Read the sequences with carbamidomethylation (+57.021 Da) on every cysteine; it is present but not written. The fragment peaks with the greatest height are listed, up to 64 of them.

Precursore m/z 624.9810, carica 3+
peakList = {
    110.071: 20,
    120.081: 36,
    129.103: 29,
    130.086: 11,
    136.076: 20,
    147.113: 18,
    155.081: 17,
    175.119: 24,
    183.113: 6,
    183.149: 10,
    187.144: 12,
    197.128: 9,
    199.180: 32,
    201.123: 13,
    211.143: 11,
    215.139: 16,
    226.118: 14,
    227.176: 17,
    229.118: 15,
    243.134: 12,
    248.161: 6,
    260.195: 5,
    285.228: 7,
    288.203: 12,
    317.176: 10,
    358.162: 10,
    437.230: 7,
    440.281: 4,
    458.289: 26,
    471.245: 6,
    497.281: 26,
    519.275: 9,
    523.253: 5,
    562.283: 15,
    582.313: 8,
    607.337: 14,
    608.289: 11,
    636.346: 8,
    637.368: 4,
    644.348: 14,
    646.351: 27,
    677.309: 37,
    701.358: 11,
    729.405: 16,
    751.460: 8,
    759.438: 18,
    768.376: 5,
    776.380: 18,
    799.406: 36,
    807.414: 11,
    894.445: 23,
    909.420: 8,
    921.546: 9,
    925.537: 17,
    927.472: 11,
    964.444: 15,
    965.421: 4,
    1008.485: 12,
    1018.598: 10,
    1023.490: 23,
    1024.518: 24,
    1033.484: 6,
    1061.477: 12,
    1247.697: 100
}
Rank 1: ILEVEVEPGMVDGQETK
Reliability: almost certain, 99%
Elemental formula: C80H133N19O30S | Precursor error: +1.3 ppm | Matched intensity: 20% | Backbone bonds with an ion: 7 of 16 | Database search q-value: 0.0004 | Neutral mass: 1871.921 Da
Fragment assignments: y1 (147.113) | y2 (248.161) | y5 (562.283) | y6 (677.309) | y7 (776.380) | y9 (964.444) | b2 (227.176) | y1-H2O (129.103) | y1-NH3 (130.086) | a2 (199.180)
Further peaks fit a co-eluting peptide: ILPQYIFNSR/2 at m/z 625.85, with y1 (175.119) | y5 (636.346) | y6 (799.406) | y7 (927.472) | y8 (1024.518)

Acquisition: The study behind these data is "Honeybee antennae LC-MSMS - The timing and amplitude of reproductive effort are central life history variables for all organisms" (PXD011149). Sample species: Apis mellifera. Protease for the digest: trypsin. MS instrument: Q Exactive.